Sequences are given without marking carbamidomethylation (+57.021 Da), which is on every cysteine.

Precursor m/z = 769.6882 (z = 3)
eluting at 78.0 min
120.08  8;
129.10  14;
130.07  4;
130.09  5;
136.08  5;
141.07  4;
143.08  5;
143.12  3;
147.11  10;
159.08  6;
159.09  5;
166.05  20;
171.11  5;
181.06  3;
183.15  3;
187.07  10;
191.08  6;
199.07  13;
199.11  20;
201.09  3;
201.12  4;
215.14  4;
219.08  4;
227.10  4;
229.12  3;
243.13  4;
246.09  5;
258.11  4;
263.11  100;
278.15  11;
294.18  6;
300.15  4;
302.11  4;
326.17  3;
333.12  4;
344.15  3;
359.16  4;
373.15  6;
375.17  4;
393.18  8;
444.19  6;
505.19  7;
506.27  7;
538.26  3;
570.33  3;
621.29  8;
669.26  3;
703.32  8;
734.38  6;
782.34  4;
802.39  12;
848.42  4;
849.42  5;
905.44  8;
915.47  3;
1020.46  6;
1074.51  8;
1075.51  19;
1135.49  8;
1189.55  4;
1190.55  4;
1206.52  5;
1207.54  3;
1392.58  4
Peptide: MKDWAAVLGEADDGNLDLDMK, 99%
Mods: none; Calculated monoisotopic mass: 2306.0559 Da; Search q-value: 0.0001; From protein: Melanoma inhibitory activity protein 2 (Mia2, Q91ZV0); Stretches of unproven order: M1-D3, W4-A6, G9-E10
Fragment ions:
y1	147.11
y2	278.15
y3	393.18
y4	506.27
y5	621.29
y6	734.38
y7	848.42
y8	905.44
y9	1020.46
y10	1135.49
y11	1206.52
y13	1392.58
b3	375.17
b6	703.32
b7	802.39
b8	915.47
y1-H2O	129.10
y1-NH3	130.09
internal GEA	258.11
internal LGE	300.15
internal DLD	344.15
Imm-W	159.09

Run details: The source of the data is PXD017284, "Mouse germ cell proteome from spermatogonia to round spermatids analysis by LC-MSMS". Origin (species): Mus musculus. The sample: material: male germ cells; fraction: fraction 2. Cleavage enzyme: trypsin. Tandem mass spectra were obtained on Q Exactive HF by means of HCD fragmentation.